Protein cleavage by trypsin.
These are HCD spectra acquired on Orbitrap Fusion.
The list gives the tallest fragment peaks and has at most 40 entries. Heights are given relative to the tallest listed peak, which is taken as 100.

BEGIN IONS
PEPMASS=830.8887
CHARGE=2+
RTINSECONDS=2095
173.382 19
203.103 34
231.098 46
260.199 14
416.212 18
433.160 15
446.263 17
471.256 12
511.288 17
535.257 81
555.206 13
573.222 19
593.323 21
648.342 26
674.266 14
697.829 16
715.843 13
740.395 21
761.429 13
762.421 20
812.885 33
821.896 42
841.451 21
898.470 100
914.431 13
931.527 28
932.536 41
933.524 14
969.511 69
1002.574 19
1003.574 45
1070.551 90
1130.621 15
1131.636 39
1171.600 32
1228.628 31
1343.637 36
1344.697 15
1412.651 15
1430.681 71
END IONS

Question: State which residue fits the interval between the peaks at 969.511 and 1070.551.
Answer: The distance between the peaks is 101.040, which fits the residue mass of threonine (T), 101.048.

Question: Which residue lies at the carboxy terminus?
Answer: Lysine, written K.

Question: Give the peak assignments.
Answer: 260.199 is y2 +LK; 446.263 is y4 +GE; 593.323 is y5 +F; 740.395 is y6 +F; 841.451 is y7 +T; 898.470 is y8 +G; 969.511 is y9 +A; 1070.551 is y10 +T; 1171.600 is y11 +T; 1228.628 is y12 +G; 1343.637 is y13 +D; 1430.681 is y14 +S; 715.843 is y14^2; 231.098 is b2 +TE; 433.160 is b4 +SD; 1412.651 is y14-18; 573.222 is b6-18; 674.266 is b7-18; 203.103 is a2; 821.896 is parent-18^2

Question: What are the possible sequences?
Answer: TESDGTTAGTFFGELK (prob. 99%)